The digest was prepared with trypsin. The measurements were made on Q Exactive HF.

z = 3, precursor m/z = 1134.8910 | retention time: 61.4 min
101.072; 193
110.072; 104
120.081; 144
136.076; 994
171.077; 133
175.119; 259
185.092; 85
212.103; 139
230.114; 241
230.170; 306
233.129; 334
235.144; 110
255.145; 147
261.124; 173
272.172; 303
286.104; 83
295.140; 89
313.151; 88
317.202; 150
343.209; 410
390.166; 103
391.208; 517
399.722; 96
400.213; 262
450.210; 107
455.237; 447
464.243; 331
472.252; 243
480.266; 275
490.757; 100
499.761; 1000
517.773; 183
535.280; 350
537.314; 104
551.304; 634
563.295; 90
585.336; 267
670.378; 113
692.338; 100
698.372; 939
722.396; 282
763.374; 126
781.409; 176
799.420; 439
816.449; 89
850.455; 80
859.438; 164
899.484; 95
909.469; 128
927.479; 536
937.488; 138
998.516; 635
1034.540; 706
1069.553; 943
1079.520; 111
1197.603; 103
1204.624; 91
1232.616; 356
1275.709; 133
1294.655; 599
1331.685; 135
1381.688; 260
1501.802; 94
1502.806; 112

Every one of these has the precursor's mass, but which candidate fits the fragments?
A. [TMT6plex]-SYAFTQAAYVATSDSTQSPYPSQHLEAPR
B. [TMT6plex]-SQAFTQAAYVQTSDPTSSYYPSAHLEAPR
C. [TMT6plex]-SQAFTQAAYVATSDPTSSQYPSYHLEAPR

The peptide is [TMT6plex]-SYAFTQAAYVATSDSTQSPYPSQHLEAPR (A).

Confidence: 0.99
What each peak is:
m/z 101.072: immonium Q
m/z 110.072: immonium H
m/z 120.081: immonium F
m/z 136.076: immonium Y
m/z 175.119: y(1)
m/z 185.092: internal-SP
m/z 212.103: internal-TQ-H2O
m/z 230.114: internal-TQ
m/z 230.170: cleaved tag
m/z 233.129: internal-PY-CO
m/z 255.145: y(2)-NH3
m/z 261.124: internal-PY
m/z 272.172: y(2)
m/z 295.140: internal-QSP-H2O
m/z 313.151: internal-QSP
m/z 317.202: b(1)
m/z 343.209: y(3)
m/z 450.210: internal-PSQH
m/z 472.252: y(4)
m/z 480.266: b(2)
m/z 517.773: y(9)^2
m/z 551.304: b(3)
m/z 563.295: internal-PSQHL
m/z 585.336: y(5)
m/z 670.378: a(4)
m/z 692.338: internal-PSQHLE
m/z 698.372: b(4)
m/z 722.396: y(6)
m/z 781.409: b(5)-H2O
m/z 799.420: b(5)
m/z 850.455: y(7)
m/z 899.484: a(6)
m/z 909.469: b(6)-H2O
m/z 927.479: b(6)
m/z 937.488: y(8)
m/z 998.516: b(7)
m/z 1034.540: y(9)
m/z 1069.553: b(8)
m/z 1197.603: y(10)
m/z 1204.624: a(9)
m/z 1232.616: b(9)
m/z 1294.655: y(11)
m/z 1331.685: b(10)
m/z 1381.688: y(12)